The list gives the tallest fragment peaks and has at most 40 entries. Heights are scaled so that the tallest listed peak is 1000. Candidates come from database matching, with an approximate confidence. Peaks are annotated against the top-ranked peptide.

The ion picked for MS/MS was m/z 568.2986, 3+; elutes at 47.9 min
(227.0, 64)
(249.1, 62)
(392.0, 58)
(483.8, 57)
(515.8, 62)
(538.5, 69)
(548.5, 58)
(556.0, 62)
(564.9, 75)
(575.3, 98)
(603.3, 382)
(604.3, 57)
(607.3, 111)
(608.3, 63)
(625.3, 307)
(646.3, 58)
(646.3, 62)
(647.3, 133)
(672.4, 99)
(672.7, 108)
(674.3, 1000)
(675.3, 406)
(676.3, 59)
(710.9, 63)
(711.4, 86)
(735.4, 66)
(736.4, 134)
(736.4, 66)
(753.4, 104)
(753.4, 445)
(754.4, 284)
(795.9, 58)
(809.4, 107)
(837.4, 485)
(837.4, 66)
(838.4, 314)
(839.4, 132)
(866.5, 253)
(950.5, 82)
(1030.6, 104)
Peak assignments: 674.3 (b6); 837.4 (b7); 753.4 (y6); 675.3 (b6+i); 603.3 (b5); 625.3 (y5); 754.4 (y6+i); 866.5 (y7); 736.4 (y6-17); 607.3 (y5-18); 672.7 (y11(2+)); 809.4 (a7); 575.3 (a5); 950.5 (b8); 735.4 (y6-18); 646.3 (a6); 515.8 (y8(2+)); 604.3 (b5+i)
Call: RDSPFAYLQDILHK, 0.90
Precursor mass error: -5.8 ppm
Intensity explained: 70%
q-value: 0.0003
From protein: Ubiquinol-cytochrome-c reductase complex core protein 2, mitochondrial (P43265)
Location: 187-200

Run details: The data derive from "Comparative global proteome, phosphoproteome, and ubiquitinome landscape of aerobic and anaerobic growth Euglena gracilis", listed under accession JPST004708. Sample origin: Euglena gracilis. The sample: strain: NIES-48; material: cells; treatment: aerobic; medium: nitrogen-free modified Cramer-Myers medium pH 3.5; extract: K-epsilon-GG ubiquitin remnant peptide enrichment; method: timsTOF HT, 60 min gradient, DDA. The protease used was trypsin. Fragment masses are of low resolution, good to about 0.5 m/z.